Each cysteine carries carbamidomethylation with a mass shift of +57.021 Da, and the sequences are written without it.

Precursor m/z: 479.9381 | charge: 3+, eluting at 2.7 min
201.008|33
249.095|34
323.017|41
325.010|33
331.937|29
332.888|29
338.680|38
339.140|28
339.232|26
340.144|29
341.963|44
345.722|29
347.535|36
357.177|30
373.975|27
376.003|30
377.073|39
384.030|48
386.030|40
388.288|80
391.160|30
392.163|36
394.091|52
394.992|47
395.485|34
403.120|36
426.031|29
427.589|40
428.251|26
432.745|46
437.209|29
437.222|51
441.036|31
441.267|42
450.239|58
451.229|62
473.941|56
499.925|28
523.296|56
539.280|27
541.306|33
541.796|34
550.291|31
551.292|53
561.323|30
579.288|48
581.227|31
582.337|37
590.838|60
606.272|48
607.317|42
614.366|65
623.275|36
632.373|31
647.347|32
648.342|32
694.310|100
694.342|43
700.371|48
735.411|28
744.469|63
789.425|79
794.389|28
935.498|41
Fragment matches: 338.680 is b(6)-H2O++ | 357.177 is internal LQD | 388.288 is y(3) | 428.251 is b(4) | 432.745 is y(7)-NH3++ | 441.267 is y(7)++ | 451.229 is internal AEHL | 473.941 is precursor-H2O+++ | 539.280 is b(5)-H2O | 541.306 is y(9)++ | 590.838 is y(10)++ | 694.342 is b(6) | 744.469 is y(6) | 789.425 is b(7)-H2O | 935.498 is b(8)
Leading candidate: EKVAEHLQDLKK (99%)
PTMs: none
Chemical formula: C63H108N18O20
Theoretical neutral mass: 1436.7987 Da
Share of listed intensity explained: 28%
Bond coverage: 7 of 11
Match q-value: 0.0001
Measured neutral mass: 1436.792 Da
Residues whose order the peaks leave open: E1-K2, L7-Q8, L10-K12

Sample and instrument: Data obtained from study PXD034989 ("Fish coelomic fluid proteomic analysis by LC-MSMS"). Digestion protease: trypsin. These spectra were measured on timsTOF Pro.